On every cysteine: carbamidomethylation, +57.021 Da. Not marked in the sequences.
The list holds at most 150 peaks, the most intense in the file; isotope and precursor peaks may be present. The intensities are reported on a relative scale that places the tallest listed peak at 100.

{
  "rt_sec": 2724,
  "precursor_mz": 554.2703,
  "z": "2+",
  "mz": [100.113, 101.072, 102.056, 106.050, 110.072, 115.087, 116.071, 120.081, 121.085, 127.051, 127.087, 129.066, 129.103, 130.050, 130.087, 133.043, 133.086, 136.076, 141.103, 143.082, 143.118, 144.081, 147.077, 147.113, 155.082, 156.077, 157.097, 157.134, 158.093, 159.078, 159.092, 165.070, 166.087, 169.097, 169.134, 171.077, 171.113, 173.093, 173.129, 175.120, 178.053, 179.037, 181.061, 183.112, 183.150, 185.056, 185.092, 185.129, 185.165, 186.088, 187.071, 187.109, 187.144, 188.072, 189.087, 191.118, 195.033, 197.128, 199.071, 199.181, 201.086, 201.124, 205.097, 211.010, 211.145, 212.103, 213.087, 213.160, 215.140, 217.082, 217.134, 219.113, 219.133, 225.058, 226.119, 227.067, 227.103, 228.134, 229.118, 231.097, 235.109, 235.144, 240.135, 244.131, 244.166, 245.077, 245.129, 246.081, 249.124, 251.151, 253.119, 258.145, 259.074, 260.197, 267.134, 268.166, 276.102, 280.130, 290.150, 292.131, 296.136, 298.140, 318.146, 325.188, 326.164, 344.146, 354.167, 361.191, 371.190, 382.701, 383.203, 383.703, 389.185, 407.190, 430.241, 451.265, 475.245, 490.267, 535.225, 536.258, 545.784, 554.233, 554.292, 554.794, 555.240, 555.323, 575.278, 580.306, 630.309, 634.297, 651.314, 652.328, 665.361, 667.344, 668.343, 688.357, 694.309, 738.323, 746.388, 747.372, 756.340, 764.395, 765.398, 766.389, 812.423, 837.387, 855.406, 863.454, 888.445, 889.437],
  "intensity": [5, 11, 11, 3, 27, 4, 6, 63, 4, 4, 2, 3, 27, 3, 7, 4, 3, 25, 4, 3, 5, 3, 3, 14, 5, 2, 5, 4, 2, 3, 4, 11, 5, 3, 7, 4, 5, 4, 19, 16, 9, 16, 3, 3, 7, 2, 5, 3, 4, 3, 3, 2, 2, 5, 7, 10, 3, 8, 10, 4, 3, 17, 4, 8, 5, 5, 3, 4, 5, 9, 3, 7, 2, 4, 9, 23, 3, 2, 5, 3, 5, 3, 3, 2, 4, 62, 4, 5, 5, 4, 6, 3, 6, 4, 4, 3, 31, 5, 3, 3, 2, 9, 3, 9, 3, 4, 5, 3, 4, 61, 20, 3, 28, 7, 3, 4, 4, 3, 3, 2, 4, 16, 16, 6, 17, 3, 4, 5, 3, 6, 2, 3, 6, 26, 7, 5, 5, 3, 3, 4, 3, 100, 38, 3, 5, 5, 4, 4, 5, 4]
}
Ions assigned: 451.265 is y3, 580.306 is y4, 667.344 is y5, 764.395 is y6, 382.701 is y6++, 245.077 is b2, 344.146 is b3, 407.190 is b7++, 746.388 is y6-H2O, 747.372 is y6-NH3, 227.067 is b2-H2O, 102.056 is a1, 217.082 is a2, 136.076 is Y immonium, 246.081 is b2 13C, 383.203 is y6++ 13C, 383.703 is y6++ 13C2, 668.343 is y5 13C, 765.398 is y6 13C
First choice: EDVPSERYL
Estimated probability: 0.99
Modified residues: none
Theoretical neutral mass: 1106.5244 Da
Bonds covered: 6 of 8
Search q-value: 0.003
Source protein: Alpha-S1-casein (CSN1S1, P02662)
Observed mass: 1106.526 Da
Peptide ends: one end was not made by the enzyme

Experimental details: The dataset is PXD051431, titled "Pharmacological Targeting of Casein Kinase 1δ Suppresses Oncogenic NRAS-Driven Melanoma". The sample was taken from Homo sapiens. Sample conditions: strain: SK-MEL-103; material: cells; treatment: bait: empty vector (FLAG-S); extract: tandem affinity purification (anti-FLAG then S-protein). The proteins were cleaved with trypsin. These are HCD spectra acquired on Q Exactive.